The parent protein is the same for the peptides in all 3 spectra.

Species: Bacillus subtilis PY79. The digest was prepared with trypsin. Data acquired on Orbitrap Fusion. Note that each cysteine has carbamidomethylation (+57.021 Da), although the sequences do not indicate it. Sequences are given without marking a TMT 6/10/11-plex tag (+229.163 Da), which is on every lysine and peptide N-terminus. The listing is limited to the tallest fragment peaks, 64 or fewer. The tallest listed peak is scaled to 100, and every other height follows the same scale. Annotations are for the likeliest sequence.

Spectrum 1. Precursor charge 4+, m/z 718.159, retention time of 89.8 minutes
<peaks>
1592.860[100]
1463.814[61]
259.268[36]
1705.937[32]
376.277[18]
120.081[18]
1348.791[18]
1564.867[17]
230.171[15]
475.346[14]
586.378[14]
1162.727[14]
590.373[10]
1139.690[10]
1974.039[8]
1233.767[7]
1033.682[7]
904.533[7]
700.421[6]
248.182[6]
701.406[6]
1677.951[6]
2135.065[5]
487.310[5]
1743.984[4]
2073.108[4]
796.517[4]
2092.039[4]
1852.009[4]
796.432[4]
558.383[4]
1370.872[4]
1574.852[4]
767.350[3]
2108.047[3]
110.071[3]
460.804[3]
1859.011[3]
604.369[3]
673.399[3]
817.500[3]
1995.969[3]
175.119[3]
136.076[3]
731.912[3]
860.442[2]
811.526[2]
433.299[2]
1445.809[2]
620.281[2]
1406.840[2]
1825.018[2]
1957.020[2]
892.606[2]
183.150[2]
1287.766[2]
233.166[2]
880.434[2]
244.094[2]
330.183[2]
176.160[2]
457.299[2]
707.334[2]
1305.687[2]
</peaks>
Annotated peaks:
b10+: 1592.860
b9+: 1463.814
b11+: 1705.937
y1+: 376.277
F immonium: 120.081
b8+: 1348.791
a10+: 1564.867
tag ion: 230.171
y2+: 475.346
b6+: 1162.727
y3+: 590.373
b7+: 1233.767
b5+: 1033.682
y6+: 904.533
y4-H2O+: 700.421
y4-NH3+: 701.406
a11+: 1677.951
b10-H2O+: 1574.852
b4++: 460.804
y5+: 817.500
Y immonium: 136.076
b9-H2O+: 1445.809
internal QD: 244.094
Ranked matches: {"KLGYIEADDELFISVQDVK": "99%"}

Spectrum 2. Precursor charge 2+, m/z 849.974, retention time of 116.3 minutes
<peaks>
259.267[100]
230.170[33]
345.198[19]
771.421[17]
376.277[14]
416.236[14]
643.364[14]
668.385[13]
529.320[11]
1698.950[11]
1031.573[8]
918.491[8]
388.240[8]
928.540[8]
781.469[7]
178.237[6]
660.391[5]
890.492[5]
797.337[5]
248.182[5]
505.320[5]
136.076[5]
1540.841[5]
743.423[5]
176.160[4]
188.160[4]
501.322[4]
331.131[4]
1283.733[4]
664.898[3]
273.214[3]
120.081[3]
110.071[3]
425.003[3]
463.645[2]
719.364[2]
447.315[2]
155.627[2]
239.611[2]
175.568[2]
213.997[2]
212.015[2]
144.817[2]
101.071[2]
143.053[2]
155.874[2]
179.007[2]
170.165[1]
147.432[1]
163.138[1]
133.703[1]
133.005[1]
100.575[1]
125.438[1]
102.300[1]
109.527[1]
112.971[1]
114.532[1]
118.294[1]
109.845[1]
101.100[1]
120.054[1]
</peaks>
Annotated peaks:
tag ion: 230.170
b1+: 345.198
b5+: 771.421
y1+: 376.277
b2+: 416.236
b4+: 643.364
y3+: 668.385
b3+: 529.320
p+: 1698.950
b7+: 1031.573
b6+: 918.491
a2+: 388.240
y5+: 928.540
y4+: 781.469
a6+: 890.492
y2+: 505.320
Y immonium: 136.076
a5+: 743.423
a3+: 501.322
y8+: 1283.733
F immonium: 120.081
Q immonium: 101.071
Ranked matches: {"DALNQFLYEK": "99%"}

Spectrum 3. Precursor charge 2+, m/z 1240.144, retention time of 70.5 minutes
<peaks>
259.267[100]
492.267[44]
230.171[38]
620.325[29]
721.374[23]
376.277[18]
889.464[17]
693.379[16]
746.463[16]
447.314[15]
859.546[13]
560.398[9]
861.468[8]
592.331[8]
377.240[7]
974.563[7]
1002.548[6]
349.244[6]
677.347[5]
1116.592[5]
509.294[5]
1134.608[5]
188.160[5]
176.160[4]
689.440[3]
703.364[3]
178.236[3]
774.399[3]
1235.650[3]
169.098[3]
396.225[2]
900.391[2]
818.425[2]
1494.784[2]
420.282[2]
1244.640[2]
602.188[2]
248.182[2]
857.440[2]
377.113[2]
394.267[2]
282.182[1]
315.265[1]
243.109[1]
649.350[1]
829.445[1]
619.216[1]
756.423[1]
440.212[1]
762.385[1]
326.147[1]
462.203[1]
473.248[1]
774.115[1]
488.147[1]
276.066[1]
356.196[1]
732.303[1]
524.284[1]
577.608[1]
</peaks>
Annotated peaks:
b2+: 492.267
tag ion: 230.171
b3+: 620.325
b4+: 721.374
y1+: 376.277
b6+: 889.464
a4+: 693.379
y5+: 746.463
y2+: 447.314
y6+: 859.546
y3+: 560.398
a6+: 861.468
a3+: 592.331
b1+: 377.240
b7+: 1002.548
a1+: 349.244
b8+: 1116.592
y8+: 1134.608
y4+: 689.440
b4-H2O+: 703.364
y9+: 1235.650
internal PA: 169.098
internal PALN: 396.225
b5+: 818.425
b9+: 1244.640
internal TCD: 377.113
internal PAL: 282.182
internal NQ: 243.109
internal CD: 276.066
internal LNQ: 356.196
internal PALNQ: 524.284
Ranked matches: {"FDQTPALNQTCDIGEIAK": "99%"}

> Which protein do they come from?
Ribonuclease J2 (rnjB, O31760).

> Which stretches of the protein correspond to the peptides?
FDQTPALNQTCDIGEIAK (167-184), KLGYIEADDELFISVQDVK (269-287), DALNQFLYEK (532-541).

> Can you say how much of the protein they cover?
They cover 47 of 555 residues (8%).